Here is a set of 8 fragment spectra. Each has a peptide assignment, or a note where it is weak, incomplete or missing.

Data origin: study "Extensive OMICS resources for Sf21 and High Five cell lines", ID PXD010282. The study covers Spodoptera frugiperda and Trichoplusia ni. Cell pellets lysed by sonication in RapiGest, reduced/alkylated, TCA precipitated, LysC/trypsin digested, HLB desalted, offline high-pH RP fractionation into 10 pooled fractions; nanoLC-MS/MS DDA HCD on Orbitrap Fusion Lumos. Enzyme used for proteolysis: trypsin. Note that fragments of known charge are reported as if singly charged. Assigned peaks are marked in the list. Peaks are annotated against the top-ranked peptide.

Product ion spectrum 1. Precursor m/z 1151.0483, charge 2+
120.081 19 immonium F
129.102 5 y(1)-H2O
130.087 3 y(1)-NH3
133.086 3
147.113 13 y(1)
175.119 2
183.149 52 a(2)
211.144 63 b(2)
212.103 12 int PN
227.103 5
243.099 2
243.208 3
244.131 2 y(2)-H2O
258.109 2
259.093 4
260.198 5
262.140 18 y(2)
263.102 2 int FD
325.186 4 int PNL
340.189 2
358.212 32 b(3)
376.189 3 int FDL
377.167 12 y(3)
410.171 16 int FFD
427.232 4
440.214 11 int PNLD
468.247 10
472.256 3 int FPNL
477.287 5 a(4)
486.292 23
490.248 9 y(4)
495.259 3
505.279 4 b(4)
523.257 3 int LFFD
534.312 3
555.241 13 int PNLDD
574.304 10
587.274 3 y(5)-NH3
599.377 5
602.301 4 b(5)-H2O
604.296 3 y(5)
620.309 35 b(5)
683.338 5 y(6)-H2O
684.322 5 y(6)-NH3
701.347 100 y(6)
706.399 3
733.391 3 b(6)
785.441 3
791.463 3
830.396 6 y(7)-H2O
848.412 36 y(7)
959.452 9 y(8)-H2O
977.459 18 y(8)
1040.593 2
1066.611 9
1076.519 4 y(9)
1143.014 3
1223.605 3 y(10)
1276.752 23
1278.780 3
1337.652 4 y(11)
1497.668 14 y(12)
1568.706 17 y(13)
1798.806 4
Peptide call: PLFFDLAC[+57.0215]NFVEFPNLDDK [99%]
Calculated monoisotopic mass: 2300.0824 Da
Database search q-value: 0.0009
Neutral mass: 2300.082 Da

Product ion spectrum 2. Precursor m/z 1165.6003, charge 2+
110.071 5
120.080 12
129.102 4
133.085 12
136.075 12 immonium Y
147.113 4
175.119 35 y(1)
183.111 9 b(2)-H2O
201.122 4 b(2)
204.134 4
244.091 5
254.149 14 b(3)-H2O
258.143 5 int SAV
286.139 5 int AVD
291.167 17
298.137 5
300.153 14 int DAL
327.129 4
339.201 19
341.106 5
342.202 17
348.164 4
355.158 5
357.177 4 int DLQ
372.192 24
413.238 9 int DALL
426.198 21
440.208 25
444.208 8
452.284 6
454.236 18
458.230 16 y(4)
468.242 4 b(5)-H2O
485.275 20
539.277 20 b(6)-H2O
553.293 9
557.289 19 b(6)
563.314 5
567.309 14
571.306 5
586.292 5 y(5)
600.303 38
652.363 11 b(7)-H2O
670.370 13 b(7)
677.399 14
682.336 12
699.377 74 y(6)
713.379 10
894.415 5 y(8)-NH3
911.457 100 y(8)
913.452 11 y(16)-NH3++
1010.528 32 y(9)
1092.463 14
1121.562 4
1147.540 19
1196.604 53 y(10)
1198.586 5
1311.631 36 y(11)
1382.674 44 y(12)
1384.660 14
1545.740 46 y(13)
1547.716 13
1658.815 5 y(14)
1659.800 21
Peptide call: LSAVDALLYADWVPDLQGPER via the M+2 peak [99%]
Calculated monoisotopic mass: 2327.1798 Da
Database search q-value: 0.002
Neutral mass: 2329.186 Da (M+2 peak)

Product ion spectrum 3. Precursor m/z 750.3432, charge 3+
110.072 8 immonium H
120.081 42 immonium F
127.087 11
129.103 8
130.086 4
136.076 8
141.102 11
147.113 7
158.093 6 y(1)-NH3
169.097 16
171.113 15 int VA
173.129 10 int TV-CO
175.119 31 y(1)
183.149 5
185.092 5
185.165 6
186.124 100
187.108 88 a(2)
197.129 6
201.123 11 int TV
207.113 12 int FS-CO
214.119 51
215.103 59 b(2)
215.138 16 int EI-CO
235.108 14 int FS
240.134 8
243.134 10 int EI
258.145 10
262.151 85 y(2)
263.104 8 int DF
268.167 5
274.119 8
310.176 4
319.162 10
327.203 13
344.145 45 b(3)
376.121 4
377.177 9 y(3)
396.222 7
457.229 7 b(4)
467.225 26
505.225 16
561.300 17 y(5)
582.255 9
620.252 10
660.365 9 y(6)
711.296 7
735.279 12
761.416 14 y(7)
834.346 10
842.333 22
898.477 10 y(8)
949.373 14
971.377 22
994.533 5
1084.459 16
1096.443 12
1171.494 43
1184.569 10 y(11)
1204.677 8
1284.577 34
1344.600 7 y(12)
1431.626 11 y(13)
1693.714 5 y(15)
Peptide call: DVEIVDFSC[+57.0215]GN[+0.9840]NHTVAIDSR [55%] / DVEIVDFSC[+57.0215]GNN[+0.9840]HTVAIDSR [45%]
The fragments leave the site open.
Neutral mass: 2248.008 Da

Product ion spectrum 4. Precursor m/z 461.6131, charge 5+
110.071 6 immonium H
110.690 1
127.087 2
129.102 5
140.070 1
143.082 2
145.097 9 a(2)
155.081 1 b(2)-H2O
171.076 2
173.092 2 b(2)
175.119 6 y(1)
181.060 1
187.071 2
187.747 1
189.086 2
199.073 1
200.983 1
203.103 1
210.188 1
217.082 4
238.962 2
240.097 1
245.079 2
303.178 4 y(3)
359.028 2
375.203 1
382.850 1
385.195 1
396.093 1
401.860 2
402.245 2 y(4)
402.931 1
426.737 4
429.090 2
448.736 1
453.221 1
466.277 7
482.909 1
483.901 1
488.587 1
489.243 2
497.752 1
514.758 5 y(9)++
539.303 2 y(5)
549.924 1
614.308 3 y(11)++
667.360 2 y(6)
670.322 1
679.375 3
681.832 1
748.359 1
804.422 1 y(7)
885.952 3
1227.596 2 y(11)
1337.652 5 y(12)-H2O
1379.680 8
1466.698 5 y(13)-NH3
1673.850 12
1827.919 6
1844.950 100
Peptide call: TADESTN[+0.9840]TQQAQSHHQHVGAR [75%] / TADESTNTQ[+0.9840]QAQSHHQHVGAR [10%] / TADESTNTQQ[+0.9840]AQSHHQHVGAR [5%]
Neutral mass: 2303.029 Da

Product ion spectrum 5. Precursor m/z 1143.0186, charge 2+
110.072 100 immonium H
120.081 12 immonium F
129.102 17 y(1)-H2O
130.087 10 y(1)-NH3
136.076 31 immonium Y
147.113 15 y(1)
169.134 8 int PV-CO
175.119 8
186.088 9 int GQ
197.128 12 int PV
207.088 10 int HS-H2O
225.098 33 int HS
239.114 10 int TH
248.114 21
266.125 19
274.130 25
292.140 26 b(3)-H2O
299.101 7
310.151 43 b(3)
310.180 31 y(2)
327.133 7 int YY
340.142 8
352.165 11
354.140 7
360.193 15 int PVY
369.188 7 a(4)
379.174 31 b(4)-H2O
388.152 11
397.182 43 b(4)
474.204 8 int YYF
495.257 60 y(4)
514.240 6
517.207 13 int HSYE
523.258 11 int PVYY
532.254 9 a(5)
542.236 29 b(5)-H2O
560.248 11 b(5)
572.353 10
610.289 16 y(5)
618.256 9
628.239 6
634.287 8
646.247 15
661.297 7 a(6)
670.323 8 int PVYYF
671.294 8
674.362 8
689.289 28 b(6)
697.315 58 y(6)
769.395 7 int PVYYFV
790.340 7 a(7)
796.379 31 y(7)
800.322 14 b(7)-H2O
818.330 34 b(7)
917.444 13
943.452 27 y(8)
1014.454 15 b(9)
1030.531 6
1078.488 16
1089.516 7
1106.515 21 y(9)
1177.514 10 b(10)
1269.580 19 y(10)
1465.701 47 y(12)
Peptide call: ATHSYEEPVYYFVSDGQYK via the M+2 peak [99%]
Calculated monoisotopic mass: 2282.0168 Da
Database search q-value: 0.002
Neutral mass: 2284.023 Da (M+2 peak)

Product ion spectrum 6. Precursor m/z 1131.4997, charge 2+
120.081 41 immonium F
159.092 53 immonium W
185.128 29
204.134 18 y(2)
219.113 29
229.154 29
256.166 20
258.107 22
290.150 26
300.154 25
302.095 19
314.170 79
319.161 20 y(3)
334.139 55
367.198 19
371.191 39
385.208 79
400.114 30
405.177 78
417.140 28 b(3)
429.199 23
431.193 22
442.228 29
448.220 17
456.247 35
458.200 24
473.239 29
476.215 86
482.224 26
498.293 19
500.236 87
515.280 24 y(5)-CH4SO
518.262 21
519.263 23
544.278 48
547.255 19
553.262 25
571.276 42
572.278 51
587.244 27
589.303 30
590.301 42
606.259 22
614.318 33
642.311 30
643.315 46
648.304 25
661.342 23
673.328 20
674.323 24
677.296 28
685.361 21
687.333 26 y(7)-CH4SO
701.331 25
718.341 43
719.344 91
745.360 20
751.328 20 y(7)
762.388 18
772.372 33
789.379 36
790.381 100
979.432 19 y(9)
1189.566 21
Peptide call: WDDAFATFDTLLN[+0.9840]GDM[+15.9949]IDGK [45%]
Neutral mass: 2260.985 Da

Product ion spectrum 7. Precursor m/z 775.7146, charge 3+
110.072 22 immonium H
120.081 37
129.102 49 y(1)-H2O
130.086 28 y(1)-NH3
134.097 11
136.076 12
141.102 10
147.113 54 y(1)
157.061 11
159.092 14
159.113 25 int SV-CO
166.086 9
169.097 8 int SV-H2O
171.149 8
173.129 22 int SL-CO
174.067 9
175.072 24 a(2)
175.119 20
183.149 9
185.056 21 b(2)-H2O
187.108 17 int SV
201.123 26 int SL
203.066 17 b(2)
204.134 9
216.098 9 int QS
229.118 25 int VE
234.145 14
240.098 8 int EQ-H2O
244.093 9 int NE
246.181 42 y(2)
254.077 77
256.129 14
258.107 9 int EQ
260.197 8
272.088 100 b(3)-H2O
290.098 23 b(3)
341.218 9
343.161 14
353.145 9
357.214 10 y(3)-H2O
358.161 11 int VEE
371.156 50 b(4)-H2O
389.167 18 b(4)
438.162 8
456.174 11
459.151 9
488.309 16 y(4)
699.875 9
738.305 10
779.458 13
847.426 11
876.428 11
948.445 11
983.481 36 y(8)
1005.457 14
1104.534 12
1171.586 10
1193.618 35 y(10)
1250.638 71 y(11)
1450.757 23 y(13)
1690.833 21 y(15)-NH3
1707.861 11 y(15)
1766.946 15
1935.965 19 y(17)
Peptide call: DSSVVEEQSLGPIHNEDLEVK via the M+1 peak [99%]
Calculated monoisotopic mass: 2323.1179 Da
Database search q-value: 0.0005
Neutral mass: 2324.122 Da (M+1 peak)

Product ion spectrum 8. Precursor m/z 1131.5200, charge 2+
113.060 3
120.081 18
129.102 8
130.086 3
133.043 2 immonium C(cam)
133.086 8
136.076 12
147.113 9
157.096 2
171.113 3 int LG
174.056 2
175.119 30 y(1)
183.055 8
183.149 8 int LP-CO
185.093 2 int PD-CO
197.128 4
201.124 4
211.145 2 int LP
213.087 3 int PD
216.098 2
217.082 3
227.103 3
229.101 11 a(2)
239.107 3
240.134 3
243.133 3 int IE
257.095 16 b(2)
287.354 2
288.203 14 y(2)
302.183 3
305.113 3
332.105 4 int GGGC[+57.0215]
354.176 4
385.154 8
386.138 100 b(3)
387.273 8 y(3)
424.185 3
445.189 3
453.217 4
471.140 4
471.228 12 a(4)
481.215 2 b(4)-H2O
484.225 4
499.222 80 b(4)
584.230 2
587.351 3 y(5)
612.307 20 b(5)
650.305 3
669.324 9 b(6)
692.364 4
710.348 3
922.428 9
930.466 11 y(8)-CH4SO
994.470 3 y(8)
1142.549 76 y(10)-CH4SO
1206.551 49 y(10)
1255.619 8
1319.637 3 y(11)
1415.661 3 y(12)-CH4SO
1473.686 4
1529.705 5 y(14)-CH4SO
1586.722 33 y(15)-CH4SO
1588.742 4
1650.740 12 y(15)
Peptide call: C[+39.9949]IELLGGGC[+57.0215]LPDEMM[+15.9949]AEVLR [35%] / C[+39.9949]IELLGGGC[+57.0215]LPDEM[+15.9949]MAEVLR [35%]
The fragments leave the site open.
Neutral mass: 2261.025 Da